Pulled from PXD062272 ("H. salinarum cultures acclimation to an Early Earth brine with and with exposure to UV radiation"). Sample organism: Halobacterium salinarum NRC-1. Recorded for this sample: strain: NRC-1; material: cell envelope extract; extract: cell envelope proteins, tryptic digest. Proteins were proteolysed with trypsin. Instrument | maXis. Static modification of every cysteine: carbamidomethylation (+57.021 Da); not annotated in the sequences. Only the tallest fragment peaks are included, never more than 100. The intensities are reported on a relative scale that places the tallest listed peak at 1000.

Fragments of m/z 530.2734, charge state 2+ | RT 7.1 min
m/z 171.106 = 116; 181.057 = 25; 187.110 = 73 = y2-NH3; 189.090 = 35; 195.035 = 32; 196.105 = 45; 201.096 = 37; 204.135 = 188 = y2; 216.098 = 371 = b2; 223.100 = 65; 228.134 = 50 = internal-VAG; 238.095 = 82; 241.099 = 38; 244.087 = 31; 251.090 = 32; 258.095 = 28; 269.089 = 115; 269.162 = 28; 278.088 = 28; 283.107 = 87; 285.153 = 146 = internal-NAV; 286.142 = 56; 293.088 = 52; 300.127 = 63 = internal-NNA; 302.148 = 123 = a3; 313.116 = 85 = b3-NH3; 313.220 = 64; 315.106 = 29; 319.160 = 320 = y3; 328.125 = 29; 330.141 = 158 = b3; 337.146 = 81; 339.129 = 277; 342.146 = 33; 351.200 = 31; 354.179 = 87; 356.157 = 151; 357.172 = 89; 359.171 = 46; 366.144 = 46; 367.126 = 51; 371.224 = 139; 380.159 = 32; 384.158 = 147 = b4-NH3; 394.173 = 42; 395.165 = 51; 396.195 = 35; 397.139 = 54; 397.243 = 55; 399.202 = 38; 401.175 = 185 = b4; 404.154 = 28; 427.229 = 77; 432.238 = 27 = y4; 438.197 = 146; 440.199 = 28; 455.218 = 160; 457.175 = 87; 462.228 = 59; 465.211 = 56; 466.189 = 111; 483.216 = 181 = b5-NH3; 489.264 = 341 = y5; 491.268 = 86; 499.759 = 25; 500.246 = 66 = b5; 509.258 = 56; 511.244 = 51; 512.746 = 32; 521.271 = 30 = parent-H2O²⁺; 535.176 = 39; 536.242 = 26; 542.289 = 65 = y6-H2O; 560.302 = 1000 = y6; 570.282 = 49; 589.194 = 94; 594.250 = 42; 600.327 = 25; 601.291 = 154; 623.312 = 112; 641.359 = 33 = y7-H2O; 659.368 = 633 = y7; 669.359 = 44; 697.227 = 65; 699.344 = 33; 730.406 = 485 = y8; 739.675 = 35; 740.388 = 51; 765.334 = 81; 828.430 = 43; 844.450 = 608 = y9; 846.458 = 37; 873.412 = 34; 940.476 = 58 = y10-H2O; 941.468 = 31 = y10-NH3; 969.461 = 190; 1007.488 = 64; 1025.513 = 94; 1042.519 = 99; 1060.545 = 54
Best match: TNNAVAGIDGK
Match probability: 99%
Molecular formula: C43H74N14O17
Precursor mass error: -3.2 ppm
Intensity explained: 53%
Bond coverage: 8 of 10
Measured neutral mass: 1058.532 Da